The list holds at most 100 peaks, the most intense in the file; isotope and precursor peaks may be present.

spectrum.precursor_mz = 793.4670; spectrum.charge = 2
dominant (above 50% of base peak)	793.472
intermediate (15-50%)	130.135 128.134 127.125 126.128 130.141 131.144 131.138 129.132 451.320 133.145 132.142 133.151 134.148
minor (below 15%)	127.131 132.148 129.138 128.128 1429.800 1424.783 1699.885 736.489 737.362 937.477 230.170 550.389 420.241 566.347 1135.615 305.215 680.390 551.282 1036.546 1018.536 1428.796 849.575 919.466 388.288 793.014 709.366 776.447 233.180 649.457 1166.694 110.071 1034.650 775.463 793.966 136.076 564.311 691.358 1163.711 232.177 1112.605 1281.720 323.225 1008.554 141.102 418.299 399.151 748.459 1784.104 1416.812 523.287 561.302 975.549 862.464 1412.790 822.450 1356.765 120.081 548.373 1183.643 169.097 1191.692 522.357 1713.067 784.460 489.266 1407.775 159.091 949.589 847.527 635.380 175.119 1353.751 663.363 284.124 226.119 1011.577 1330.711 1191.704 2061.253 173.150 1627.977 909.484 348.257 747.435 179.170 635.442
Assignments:
- tag reporter, 126.128
- tag reporter, 127.125
- tag reporter, 127.131
- tag reporter, 128.128
- tag reporter, 128.134
- tag reporter, 129.132
- tag reporter, 129.138
- tag reporter, 130.135
- tag reporter, 130.141
- tag reporter, 131.138
- tag reporter, 131.144
- tag reporter, 132.142
- tag reporter, 132.148
- tag reporter, 133.145
- tag reporter, 133.151
- tag reporter, 134.148
- imm W, 159.091
- intact tag, 305.215
- b1, 420.241
- y1, 451.320
- a2, 523.287
- y2, 550.389
- b2, 551.282
- y3, 649.457
- a3, 709.366
- y4, 736.489
- b3, 737.362
- p-18^2, 784.460
- p^2, 793.472
- y5, 849.575
- a5, 909.484
- b5-18, 919.466
- b5, 937.477
- a6, 1008.554
- b6-18, 1018.536
- b6, 1036.546
- b7, 1135.615
- y7, 1166.694
Hits:
1. (tmtpro)-DMWLSVVK(tmtpro) | 99%
Modifications: a TMTpro tag on the N-terminus and a TMTpro tag on K8
Matched intensity: 82%
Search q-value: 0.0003
Species: Rattus norvegicus
Residues whose order the peaks leave open: none

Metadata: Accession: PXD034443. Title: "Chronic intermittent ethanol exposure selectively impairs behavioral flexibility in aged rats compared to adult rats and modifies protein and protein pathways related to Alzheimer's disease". Sample: Rattus norvegicus. The sample: material: hippocampus; time: young adult (8 weeks old at start); tmt mix: ethanol gavage and water gavage rats; fraction: 15. The proteins underwent trypsin digestion. The instrument in this experiment was Q Exactive HF.